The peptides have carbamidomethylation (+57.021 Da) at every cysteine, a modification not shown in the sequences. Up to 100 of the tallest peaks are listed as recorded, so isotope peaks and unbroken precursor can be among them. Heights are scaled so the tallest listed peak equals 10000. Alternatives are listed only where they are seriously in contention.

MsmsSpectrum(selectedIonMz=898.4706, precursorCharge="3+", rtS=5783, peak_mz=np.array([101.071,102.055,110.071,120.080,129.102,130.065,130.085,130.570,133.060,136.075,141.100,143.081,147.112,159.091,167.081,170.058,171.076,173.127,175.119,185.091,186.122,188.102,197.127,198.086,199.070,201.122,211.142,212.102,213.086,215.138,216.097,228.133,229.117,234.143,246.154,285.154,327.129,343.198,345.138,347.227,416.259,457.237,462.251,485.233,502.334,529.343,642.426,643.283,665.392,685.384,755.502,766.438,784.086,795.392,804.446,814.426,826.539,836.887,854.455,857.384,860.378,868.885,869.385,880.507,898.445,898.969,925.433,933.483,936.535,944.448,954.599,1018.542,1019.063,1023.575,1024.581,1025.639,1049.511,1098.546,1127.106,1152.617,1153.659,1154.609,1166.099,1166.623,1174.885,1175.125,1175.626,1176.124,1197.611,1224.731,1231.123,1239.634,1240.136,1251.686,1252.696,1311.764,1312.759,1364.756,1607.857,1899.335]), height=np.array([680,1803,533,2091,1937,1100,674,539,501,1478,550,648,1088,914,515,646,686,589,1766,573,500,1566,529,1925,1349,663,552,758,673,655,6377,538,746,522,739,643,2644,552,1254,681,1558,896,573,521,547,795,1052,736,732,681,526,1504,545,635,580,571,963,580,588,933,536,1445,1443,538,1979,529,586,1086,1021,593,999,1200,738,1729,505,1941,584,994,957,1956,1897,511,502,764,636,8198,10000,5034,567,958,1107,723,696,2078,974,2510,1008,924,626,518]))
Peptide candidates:
#1 NTEPSETEVVDKIVESGLTYTIIR (high, 99%)
Modified residues: none; Elemental formula: C117H193N29O43; Precursor mass error: +3.4 ppm; Explained intensity: 51%; Bond coverage: 13 of 23; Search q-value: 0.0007; Protein: NAD(P)-binding domain-containing protein (AXG93_960s1210, A0A176VIE5); Taxon: Marchantia polymorpha; Measured neutral mass: 2692.390 Da; Order not shown by the fragments: N1-T2, P4-E6, T7-V10, D11-K12, G17-L18, T21-I23
Annotated peaks: 175.119 (y1); 502.334 (y4); 665.392 (y5); 766.438 (y6); 936.535 (y8); 1023.575 (y9); 1152.617 (y10); 1251.686 (y11); 1364.756 (y12); 1607.857 (y14); 804.446 (y14²⁺); 1018.542 (y18²⁺); 1175.125 (y21²⁺); 1239.634 (y22²⁺); 216.097 (b2); 345.138 (b3); 1166.099 (y21-H2O²⁺); 1166.623 (y21-NH3²⁺); 1231.123 (y22-NH3²⁺); 198.086 (b2-H2O); 199.070 (b2-NH3); 327.129 (b3-H2O); 188.102 (a2); 102.055 (Imm-E); 136.075 (Imm-Y); 1024.581 (y9+i); 1175.626 (y21²⁺+i); 1176.124 (y21²⁺+2i); 1240.136 (y22²⁺+i); 1252.696 (y11+i)

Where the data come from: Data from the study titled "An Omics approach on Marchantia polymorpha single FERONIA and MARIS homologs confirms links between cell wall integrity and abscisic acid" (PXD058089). The biological source of the sample is Marchantia polymorpha. Experimental condition: run type: fraction series; material: thallus with rhizoids; pooled conditions: Tak-1, Tak-2, Mpfer-1, Mpmri-1; extract: strong cation exchange fractionation; fraction: SCX fraction 8. Cleavage enzyme: trypsin. Fragment spectra were generated by HCD and measured on Q Exactive Plus.